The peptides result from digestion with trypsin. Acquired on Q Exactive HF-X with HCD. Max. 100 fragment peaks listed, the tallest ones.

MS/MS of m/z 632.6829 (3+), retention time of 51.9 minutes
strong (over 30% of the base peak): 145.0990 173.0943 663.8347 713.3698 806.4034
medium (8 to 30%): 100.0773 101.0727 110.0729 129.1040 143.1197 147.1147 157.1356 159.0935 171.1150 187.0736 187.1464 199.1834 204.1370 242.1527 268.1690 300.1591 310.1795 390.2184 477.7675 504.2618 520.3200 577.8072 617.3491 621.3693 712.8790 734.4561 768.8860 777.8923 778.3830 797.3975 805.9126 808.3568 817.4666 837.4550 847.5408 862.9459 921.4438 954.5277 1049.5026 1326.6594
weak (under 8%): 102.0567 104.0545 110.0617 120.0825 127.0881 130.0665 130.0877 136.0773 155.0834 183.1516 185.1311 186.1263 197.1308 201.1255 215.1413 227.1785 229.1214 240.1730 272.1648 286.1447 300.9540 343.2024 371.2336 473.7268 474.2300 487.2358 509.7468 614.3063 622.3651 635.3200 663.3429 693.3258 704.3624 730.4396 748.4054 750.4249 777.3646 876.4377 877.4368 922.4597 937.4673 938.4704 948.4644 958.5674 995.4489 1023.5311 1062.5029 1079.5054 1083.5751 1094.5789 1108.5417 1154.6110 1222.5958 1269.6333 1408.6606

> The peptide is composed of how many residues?
16 residues.

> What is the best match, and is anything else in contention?
KGYTQDDLQILTPIYK - very high, 99%

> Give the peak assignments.
101.0727 imm(Q); 129.1040 y1-H2O; 130.0877 y1-NH3; 136.0773 imm(Y); 147.1147 y1; 186.1263 b2; 310.1795 y2; 520.3200 y4; 621.3693 y5; 693.3258 b6; 734.4561 y6; 808.3568 b7; 847.5408 y7; 921.4438 b8; 958.5674 y8-NH3; 1049.5026 b9
Probably mixed in: ATIGEVGNAEHSLINWGK [z=3] - 173.0943 b2; 204.1370 y2; 343.2024 b4; 390.2184 y3; 504.2618 y4; 617.3491 y5; 730.4396 y6; 817.4666 y7; 954.5277 y8; 1083.5751 y9; 1154.6110 y10